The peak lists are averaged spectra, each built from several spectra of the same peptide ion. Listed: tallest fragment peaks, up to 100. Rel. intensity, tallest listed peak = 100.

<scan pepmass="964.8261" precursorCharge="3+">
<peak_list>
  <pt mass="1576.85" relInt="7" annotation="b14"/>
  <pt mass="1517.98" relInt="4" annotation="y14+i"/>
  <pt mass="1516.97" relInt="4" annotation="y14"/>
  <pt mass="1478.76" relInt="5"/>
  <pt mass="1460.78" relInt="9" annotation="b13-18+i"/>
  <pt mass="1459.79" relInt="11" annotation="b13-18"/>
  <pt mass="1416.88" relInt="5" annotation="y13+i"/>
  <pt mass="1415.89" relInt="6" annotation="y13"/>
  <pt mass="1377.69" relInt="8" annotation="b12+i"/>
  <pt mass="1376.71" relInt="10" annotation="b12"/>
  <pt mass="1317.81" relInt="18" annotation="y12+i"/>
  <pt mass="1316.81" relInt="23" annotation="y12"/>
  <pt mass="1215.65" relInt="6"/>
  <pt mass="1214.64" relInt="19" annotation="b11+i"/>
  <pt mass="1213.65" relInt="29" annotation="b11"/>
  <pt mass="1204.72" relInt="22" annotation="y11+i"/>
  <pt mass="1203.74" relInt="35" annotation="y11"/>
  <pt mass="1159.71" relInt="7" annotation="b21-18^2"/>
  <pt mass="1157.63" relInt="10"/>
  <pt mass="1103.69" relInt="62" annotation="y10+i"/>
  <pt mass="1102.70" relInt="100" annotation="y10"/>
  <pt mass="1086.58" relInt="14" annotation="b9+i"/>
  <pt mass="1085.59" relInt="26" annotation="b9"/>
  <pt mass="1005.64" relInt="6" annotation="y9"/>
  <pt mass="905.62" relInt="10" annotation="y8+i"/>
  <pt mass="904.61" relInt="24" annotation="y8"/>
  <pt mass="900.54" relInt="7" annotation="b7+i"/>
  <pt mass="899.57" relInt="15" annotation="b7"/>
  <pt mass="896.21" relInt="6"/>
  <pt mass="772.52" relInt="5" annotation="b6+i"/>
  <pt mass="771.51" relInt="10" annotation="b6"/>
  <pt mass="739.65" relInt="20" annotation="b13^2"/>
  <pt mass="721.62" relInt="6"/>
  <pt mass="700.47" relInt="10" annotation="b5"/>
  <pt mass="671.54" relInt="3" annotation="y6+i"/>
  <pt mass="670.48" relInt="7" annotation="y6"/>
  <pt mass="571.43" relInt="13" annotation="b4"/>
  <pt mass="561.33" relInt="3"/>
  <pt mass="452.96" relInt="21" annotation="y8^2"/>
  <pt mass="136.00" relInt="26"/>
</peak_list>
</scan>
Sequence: RLWDEAQADAGYTVLTPTPHLDLGPR - 99%
Mods: none
Molecular formula: C129H198N36O40
Matched intensity: 90%
Cleavages seen: 14 of 25
Order taken from the database: R1-D4, A8-D9, A10-G11, P19-H20, L21-R26

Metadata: Sample origin: Zea mays. Fragmentation = HCD. Fragment masses are of low resolution, good to about 0.5 m/z.